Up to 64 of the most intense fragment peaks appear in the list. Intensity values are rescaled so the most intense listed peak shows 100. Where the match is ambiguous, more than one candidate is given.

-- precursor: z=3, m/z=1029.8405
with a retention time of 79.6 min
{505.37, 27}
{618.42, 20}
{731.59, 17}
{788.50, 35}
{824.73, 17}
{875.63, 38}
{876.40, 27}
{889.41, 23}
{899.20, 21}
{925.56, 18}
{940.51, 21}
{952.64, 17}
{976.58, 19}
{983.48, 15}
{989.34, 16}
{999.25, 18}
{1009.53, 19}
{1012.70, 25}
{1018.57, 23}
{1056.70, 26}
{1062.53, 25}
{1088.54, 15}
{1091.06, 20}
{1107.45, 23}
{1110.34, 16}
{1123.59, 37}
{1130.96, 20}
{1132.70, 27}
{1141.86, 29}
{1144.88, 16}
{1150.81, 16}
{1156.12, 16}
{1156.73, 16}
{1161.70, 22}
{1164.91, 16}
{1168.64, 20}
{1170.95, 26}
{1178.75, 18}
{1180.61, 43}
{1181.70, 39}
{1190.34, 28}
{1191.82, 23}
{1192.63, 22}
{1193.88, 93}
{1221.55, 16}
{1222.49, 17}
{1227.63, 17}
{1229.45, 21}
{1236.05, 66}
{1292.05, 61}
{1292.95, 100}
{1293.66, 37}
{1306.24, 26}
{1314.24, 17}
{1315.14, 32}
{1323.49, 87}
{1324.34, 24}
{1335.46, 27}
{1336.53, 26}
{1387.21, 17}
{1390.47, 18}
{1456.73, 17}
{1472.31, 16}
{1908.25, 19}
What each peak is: 505.37 -> y4 | 618.42 -> y5 +I | 731.59 -> y6 +I | 788.50 -> y7 +G | 875.63 -> y8 +S | 976.58 -> y9 +T | 1123.59 -> y10 +F | 1180.61 -> y11 +G | 1293.66 -> y12 +I | 1323.49 -> y23^2+ | 1062.53 -> b9 | 824.73 -> b14^2+ | 1056.70 -> b18^2+ | 1107.45 -> b19^2+ +T | 1150.81 -> b20^2+ +S | 1236.05 -> b22^2+ +GI | 1292.05 -> b23^2+ +I | 1314.24 -> y23-18^2+ | 1141.86 -> b20-18^2+ | 1181.70 -> y11 iso1
Proposed sequence: MIVVPEFM(ox)VETPEEFIGFTSGIISQDR
Probability correct: 0.55
Competing matches: M(ox)IVVPEFMVETPEEFIGFTSGIISQDR, probability 0.40
Precursor neutral mass: 3086.500 Da

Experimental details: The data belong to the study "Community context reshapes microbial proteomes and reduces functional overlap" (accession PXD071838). Enzymatic digestion was performed using trypsin. The fragments were produced by CID. Fragment m/z values are accurate only to about 0.5.